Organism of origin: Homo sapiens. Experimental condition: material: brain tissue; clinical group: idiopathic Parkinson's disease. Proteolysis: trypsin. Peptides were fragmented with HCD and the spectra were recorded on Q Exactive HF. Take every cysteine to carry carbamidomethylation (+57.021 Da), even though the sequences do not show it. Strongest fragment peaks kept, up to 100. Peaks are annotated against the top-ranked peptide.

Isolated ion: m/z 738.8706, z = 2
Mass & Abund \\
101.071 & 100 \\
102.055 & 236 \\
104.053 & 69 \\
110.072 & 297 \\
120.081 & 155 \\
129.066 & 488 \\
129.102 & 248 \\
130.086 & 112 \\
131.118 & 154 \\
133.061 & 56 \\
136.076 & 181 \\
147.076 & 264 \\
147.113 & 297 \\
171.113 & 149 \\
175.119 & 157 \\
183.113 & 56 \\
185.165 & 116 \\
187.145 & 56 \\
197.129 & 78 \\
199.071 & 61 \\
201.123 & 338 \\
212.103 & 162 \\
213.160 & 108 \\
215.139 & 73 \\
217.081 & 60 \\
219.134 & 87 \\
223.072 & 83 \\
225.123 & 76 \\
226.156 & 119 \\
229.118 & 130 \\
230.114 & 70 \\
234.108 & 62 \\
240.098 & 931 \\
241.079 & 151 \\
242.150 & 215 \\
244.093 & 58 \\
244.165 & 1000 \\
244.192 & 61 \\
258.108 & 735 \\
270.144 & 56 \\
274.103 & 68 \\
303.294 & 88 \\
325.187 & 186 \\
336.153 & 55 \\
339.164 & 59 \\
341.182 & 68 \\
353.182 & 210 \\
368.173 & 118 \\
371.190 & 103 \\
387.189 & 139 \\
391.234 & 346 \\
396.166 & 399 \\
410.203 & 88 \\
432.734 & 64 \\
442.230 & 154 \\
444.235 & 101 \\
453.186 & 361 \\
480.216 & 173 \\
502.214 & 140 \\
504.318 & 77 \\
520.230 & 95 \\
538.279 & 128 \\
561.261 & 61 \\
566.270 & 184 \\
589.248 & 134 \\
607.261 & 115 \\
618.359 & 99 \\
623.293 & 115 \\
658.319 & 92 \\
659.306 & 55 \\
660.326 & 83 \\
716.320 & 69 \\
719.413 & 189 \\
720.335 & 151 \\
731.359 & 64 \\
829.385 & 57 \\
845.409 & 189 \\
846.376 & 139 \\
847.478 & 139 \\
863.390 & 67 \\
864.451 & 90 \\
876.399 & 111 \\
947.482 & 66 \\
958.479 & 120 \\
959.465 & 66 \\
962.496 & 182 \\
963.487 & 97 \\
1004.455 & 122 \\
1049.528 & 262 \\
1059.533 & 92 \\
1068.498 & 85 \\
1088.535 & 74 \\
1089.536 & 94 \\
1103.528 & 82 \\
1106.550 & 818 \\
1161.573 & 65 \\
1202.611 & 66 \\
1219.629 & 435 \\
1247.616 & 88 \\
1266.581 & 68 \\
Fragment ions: 101.07 is imm Q | 102.06 is a1+ | 120.08 is imm F | 129.10 is y1-H2O+ | 130.09 is y1-NH3+ | 147.11 is y1+ | 171.11 is internal-LG | 226.16 is y2-H2O+ | 230.11 is a2+ | 240.10 is b2-H2O+ | 241.08 is b2-NH3+ | 242.15 is internal-QL | 244.09 is internal-DQ | 244.17 is y2+ | 258.11 is b2+ | 353.18 is b3-H2O+ | 371.19 is b3+ | 391.23 is y3+ | 410.20 is b4-H2O+ | 504.32 is y4+ | 618.36 is y5+ | 719.41 is y6+ | 962.50 is y8+ | 1049.53 is y9+ | 1068.50 is b10-H2O+ | 1088.54 is y10-H2O+ | 1089.54 is y10-H2O+ M+1 | 1106.55 is y10+ | 1202.61 is y11-NH3+ | 1219.63 is y11+
Best match: EQLGSDQTNLFPK
Confidence: firm
Could also be: none
PTMs: none
Elemental formula: C64H101N17O23
Precursor mass error: +0.7 ppm
Protein match: Late secretory pathway protein AVL9 homolog (AVL9, Q8NBF6)
Protein positions: 348-360
Species: Homo sapiens